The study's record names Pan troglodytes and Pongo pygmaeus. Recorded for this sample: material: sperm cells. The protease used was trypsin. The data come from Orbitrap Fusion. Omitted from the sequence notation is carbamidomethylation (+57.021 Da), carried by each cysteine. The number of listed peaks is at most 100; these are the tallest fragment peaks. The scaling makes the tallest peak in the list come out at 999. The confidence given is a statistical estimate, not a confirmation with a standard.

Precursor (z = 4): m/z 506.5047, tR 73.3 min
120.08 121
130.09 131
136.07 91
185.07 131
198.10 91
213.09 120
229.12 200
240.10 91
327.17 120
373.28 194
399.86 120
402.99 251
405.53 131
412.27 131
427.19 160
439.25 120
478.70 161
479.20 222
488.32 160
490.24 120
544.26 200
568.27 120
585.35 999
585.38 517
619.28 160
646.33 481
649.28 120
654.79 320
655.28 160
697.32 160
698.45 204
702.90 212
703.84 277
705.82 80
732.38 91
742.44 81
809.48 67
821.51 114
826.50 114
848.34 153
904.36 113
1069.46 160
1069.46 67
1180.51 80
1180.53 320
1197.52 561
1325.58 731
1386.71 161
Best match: QFQSQLADLQQLPDILK with a calcium ion in place of two protons (+37.947 Da); the site is not settled
Estimated confidence: 90%
Not ruled out: -
Neutral mass: 2021.990 Da
Peak assignments: Imm-F at 120.08, y1-NH3 at 130.09, int. PD at 213.09, int. DI at 229.12, y3 at 373.28, y5 at 585.35, b5 at 619.28, y11++ at 646.33, y6 at 698.45, y7-NH3 at 809.48, y7 at 826.50, b9 at 1069.46, b10-NH3 at 1180.51, b10 at 1197.52, b11 at 1325.58, y12-H2O at 1386.71